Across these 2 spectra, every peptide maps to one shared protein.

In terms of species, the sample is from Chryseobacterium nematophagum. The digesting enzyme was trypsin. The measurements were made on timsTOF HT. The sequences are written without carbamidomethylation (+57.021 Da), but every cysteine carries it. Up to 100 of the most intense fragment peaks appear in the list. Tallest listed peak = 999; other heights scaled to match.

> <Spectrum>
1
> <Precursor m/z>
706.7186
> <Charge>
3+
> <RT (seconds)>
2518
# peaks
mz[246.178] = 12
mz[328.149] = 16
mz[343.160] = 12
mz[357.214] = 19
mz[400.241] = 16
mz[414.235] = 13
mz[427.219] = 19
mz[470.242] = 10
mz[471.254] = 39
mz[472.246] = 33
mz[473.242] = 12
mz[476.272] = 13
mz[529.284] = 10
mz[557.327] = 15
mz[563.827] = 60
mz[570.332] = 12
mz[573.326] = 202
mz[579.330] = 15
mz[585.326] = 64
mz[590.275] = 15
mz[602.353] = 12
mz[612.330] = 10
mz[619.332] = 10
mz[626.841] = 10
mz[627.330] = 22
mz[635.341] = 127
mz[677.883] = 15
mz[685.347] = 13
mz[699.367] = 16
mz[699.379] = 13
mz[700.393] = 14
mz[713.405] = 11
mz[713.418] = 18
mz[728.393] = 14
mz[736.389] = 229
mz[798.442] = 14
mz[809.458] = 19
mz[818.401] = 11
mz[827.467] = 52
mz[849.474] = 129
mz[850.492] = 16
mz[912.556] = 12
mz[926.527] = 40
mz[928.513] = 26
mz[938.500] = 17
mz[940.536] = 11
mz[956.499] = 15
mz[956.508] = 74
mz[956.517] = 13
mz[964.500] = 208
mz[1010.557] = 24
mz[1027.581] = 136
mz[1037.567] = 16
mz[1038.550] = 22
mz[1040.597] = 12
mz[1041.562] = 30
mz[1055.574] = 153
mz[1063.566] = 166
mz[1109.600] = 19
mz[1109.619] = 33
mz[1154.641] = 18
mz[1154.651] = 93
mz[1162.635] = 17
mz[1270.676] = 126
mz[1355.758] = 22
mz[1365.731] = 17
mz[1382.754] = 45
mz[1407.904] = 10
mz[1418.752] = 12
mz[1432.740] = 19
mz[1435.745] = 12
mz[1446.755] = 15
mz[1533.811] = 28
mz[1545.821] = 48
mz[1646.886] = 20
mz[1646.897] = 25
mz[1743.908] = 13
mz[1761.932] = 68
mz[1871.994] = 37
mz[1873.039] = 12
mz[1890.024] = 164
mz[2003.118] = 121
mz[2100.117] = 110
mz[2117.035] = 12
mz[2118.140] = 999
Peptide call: DIKDIKNEVVDIYPTQ[Deamidated]VK 95%
Peaks accounted for: 246.178 = y(2), 328.149 = internal PTQ[Deamidated], 343.160 = internal NEV, 357.214 = b(3), 414.235 = b(7) 2+, 427.219 = internal PTQ[Deamidated]V, 470.242 = b(8)-NH3 2+, 471.254 = internal DIKN, 472.246 = b(4), 476.272 = y(4), 557.327 = a(5), 573.326 = y(5), 585.326 = b(5), 635.341 = b(11) 2+, 713.418 = b(6), 736.389 = y(6), 809.458 = b(7)-H2O, 827.467 = b(7), 849.474 = y(7), 928.513 = a(8), 938.500 = b(8)-H2O, 956.508 = b(8), 964.500 = y(8), 1027.581 = a(9), 1037.567 = b(9)-H2O, 1038.550 = b(9)-NH3, 1055.574 = b(9), 1063.566 = y(9), 1154.641 = b(10), 1162.635 = y(10), 1365.731 = b(12)-NH3, 1382.754 = b(12), 1533.811 = y(13), 1545.821 = b(13), 1646.897 = y(14), 1743.908 = b(15), 1761.932 = y(15), 1871.994 = y(16)-H2O, 1890.024 = y(16), 2003.118 = y(17), 2118.140 = precursor

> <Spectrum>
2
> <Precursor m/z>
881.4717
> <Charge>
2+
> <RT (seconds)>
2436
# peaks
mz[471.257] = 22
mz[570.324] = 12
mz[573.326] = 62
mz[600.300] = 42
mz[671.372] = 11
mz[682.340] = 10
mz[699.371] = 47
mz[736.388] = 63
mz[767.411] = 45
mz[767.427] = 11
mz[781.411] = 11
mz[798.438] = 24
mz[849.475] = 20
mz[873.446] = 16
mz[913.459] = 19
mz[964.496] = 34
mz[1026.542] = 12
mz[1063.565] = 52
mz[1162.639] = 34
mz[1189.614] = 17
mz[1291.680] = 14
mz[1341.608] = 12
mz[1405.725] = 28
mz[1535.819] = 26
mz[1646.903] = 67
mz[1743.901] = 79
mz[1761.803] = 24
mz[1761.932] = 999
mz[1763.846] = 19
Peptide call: DIKNEVVDIYPTQ[Deamidated]VK 95%
Peaks accounted for: 471.257 = b(4), 573.326 = y(5), 600.300 = b(5), 671.372 = a(6), 682.340 = b(6)-NH3, 699.371 = b(6), 736.388 = y(6), 767.411 = y(13) 2+, 781.411 = b(7)-NH3, 798.438 = b(7), 849.475 = y(7), 913.459 = b(8), 964.496 = y(8), 1026.542 = b(9), 1063.565 = y(9), 1162.639 = y(10), 1189.614 = b(10), 1291.680 = y(11), 1405.725 = y(12), 1646.903 = y(14), 1761.932 = precursor

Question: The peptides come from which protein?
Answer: T9SS C-terminal target domain-containing protein (D1632_17690, A0A3M7L7F5).

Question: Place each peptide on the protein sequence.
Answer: DIKDIKNEVVDIYPTQVK (194-211), DIKNEVVDIYPTQVK (197-211).

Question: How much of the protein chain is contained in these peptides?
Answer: 18 of 275 residues; coverage 7%.